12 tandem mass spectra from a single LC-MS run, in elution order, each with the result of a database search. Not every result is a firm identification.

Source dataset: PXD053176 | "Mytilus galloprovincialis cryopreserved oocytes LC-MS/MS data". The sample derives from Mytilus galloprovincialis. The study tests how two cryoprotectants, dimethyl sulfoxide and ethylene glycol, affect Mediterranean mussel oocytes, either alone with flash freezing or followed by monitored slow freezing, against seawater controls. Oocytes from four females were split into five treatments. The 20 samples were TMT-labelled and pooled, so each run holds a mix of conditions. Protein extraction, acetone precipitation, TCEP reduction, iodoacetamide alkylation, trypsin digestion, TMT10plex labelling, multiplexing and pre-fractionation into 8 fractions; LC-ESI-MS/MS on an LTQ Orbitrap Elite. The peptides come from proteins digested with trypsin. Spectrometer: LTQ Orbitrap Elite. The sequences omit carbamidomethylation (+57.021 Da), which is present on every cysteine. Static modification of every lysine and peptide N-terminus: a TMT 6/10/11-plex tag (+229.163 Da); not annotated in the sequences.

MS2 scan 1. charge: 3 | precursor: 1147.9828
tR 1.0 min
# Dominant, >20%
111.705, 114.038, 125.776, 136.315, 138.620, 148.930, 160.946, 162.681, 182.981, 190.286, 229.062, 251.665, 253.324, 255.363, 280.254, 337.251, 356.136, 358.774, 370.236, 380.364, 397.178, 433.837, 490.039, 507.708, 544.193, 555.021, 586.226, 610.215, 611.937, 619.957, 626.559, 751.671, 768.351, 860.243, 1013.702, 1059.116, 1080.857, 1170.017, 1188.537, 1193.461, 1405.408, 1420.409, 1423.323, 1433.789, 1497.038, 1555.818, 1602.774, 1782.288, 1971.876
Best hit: unassigned

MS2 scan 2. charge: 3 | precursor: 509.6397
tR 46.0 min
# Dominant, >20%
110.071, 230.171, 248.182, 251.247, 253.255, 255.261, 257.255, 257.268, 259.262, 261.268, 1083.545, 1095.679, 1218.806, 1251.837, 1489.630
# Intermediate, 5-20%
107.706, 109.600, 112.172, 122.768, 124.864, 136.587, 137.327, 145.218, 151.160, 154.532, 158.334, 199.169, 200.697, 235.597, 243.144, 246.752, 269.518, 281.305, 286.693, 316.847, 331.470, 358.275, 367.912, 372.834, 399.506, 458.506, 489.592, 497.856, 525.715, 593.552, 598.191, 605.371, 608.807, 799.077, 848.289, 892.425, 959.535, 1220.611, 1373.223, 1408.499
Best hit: unassigned

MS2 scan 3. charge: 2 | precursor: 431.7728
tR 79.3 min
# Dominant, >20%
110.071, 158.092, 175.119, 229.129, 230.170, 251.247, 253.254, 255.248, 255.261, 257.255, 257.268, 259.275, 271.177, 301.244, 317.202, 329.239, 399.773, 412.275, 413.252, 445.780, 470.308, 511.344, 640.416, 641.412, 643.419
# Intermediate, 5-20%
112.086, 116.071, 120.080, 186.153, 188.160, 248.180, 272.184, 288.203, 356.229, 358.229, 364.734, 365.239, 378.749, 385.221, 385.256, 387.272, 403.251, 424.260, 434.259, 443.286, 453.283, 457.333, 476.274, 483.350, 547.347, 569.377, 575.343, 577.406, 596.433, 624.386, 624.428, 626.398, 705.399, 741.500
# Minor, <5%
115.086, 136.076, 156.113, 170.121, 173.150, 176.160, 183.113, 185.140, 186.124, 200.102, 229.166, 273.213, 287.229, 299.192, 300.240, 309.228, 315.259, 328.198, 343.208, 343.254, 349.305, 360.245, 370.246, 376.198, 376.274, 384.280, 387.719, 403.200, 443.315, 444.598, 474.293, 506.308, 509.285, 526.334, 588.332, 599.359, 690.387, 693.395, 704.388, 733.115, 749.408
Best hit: not identified

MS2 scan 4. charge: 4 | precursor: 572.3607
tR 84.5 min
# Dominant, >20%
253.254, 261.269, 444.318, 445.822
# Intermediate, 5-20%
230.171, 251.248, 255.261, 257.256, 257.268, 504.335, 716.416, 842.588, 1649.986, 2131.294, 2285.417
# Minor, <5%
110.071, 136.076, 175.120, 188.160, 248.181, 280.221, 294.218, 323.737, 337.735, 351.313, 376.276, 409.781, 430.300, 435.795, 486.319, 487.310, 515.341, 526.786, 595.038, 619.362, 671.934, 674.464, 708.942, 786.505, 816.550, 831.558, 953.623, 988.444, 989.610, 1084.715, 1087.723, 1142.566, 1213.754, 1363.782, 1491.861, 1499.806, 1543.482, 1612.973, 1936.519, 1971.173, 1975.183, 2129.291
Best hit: unassigned

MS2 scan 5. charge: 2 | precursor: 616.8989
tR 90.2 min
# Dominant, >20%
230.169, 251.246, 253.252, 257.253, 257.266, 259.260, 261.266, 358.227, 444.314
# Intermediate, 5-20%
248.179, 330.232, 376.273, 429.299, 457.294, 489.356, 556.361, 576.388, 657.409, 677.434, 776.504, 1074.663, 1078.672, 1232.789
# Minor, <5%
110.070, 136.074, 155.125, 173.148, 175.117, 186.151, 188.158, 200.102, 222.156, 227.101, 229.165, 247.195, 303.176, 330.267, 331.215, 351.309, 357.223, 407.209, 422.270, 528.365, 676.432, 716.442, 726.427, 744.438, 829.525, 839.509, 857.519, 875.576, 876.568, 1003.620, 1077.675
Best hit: QVVTSLK
P(correct): 0.90
Mods: only the fixed ones
Calculated mass: 1231.7906 Da
Order not fixed by the main ion series: none
Assigned peaks:
- 376.273: y1
- 489.356: y2
- 576.388: y3
- 677.434: y4
- 776.504: y5
- 875.576: y6
- 358.227: b1
- 457.294: b2
- 556.361: b3
- 657.409: b4
- 744.438: b5
- 857.519: b6
- 726.427: b5-H2O
- 839.509: b6-H2O
- 330.232: a1
- 429.299: a2
- 528.365: a3
- 716.442: a5
- 829.525: a6
- 1232.789: prec
- 230.169: whole tag

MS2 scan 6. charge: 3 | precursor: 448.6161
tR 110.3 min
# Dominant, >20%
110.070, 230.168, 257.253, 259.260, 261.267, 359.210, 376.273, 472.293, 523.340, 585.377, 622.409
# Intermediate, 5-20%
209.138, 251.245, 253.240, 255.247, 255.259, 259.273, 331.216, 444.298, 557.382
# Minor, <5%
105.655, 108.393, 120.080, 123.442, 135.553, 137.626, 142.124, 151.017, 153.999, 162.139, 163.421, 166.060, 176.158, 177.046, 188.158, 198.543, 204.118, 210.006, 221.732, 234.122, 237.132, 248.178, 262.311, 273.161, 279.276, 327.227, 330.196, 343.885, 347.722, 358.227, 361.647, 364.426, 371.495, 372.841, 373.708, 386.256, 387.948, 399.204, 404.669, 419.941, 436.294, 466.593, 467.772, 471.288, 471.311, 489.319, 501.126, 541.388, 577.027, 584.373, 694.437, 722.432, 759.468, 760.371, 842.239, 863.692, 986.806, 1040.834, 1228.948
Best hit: EILHVFK
P(correct): 0.85
Mods: only the fixed ones
Calculated mass: 1342.8379 Da
Order not fixed by the main ion series: none
Assigned peaks:
- 376.273: y1
- 523.340: y2
- 622.409: y3
- 759.468: y4
- 359.210: b1
- 472.293: b2
- 585.377: b3
- 722.432: b4
- 331.216: a1
- 444.298: a2
- 557.382: a3
- 694.437: a4
- 209.138: int(HV-CO)
- 237.132: int(HV)
- 110.070: imm(H)
- 120.080: imm(F)
- 230.168: whole tag

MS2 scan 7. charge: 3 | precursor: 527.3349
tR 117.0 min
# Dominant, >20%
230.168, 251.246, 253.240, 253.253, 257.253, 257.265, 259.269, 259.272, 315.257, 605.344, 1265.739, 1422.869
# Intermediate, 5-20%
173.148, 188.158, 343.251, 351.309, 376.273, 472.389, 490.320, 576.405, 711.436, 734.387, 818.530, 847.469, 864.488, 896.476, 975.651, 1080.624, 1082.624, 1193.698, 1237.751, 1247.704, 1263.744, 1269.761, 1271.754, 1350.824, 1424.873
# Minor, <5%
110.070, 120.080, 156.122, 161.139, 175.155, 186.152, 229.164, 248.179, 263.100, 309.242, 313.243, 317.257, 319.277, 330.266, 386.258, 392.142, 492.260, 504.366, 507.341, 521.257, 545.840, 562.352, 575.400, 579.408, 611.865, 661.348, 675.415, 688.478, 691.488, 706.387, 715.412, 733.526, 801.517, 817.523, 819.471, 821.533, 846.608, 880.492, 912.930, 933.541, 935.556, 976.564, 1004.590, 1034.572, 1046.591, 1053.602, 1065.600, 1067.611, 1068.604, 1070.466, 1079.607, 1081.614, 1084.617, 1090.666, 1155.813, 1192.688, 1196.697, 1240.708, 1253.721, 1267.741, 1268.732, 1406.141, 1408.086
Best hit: IFDELKK
P(correct): 0.90
Mods: only the fixed ones
Calculated mass: 1578.9954 Da
Order not fixed by the main ion series: none
Assigned peaks:
- 376.273: y1
- 733.526: y2
- 846.608: y3
- 975.651: y4
- 1090.666: y5
- 545.840: y5++
- 1237.751: y6
- 343.251: b1
- 490.320: b2
- 605.344: b3
- 734.387: b4
- 847.469: b5
- 315.257: a1
- 706.387: a4
- 819.471: a5
- 120.080: imm(F)
- 230.168: whole tag

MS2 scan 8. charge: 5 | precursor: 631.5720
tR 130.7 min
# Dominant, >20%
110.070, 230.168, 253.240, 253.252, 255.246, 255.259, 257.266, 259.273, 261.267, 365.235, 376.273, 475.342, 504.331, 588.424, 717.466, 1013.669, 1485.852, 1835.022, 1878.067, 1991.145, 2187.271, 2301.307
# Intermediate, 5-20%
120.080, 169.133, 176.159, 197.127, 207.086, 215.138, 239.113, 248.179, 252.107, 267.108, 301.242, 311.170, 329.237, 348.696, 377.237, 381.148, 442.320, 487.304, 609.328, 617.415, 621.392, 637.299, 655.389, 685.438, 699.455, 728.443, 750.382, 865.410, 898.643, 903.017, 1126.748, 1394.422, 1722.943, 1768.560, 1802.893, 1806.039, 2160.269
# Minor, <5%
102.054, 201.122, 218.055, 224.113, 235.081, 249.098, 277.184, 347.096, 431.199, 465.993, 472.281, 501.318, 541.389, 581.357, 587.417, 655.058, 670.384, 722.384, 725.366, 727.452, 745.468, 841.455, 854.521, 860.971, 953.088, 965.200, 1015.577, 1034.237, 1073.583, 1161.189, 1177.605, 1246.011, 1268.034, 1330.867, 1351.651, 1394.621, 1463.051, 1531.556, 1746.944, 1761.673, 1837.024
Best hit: no confident match

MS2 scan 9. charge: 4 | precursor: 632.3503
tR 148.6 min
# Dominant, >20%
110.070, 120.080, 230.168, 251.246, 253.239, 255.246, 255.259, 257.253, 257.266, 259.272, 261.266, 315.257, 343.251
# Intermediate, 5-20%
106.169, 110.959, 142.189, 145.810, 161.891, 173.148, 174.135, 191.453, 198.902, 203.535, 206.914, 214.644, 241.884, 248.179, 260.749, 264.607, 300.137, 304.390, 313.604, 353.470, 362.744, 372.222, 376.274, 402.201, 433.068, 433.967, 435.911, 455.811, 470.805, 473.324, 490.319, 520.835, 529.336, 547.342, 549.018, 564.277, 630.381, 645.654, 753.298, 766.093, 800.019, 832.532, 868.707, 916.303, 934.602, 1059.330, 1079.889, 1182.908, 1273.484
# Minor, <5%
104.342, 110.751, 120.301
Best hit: unassigned

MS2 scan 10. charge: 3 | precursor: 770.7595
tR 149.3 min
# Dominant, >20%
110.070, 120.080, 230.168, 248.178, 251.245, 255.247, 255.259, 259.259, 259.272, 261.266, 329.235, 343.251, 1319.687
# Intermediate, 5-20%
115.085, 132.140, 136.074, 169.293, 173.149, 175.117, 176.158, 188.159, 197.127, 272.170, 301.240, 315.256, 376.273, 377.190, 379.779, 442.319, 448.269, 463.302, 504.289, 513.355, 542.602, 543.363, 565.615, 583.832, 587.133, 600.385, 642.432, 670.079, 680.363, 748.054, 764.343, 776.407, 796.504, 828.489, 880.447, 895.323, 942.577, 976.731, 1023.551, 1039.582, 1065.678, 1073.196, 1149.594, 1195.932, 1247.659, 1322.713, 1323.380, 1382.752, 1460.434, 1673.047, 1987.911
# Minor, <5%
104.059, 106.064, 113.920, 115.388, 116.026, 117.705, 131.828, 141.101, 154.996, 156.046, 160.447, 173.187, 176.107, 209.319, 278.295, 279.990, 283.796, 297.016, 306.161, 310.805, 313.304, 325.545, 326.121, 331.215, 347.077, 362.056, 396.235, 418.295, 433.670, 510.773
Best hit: VITVEPGNFTGSTAMLSK
P(correct): 0.60
Assigned peaks:
- 376.273: y1
- 463.302: y2
- 1023.551: y8
- 329.235: b1
- 442.319: b2
- 543.363: b3
- 642.432: b4
- 1039.582: b8
- 301.240: a1
- 120.080: imm(F)
- 230.168: whole tag

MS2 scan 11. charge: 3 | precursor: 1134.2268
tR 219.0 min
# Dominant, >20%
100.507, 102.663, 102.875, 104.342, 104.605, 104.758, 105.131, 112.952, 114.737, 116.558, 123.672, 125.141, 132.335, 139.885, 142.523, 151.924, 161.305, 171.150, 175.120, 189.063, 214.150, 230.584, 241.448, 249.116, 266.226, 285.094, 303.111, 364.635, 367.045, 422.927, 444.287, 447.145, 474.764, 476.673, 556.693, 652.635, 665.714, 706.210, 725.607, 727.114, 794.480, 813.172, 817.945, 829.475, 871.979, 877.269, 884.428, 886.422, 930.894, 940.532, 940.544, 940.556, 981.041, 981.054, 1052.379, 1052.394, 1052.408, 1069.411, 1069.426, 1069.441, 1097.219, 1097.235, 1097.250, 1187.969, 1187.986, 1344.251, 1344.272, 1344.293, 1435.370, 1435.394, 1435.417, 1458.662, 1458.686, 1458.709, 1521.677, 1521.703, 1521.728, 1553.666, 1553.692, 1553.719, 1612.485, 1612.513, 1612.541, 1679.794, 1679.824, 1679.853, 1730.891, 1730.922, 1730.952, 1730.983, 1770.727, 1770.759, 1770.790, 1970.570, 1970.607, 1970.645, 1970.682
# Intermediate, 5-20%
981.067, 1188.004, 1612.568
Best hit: unknown

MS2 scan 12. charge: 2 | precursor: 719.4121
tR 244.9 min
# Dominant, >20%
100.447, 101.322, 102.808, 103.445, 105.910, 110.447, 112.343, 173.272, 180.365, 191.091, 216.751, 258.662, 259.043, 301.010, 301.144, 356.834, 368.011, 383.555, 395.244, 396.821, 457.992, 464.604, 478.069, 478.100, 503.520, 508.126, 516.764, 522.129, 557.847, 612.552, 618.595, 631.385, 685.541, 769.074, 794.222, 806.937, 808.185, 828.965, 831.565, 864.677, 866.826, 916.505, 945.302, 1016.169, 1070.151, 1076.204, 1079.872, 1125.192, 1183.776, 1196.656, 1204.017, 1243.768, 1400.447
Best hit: unknown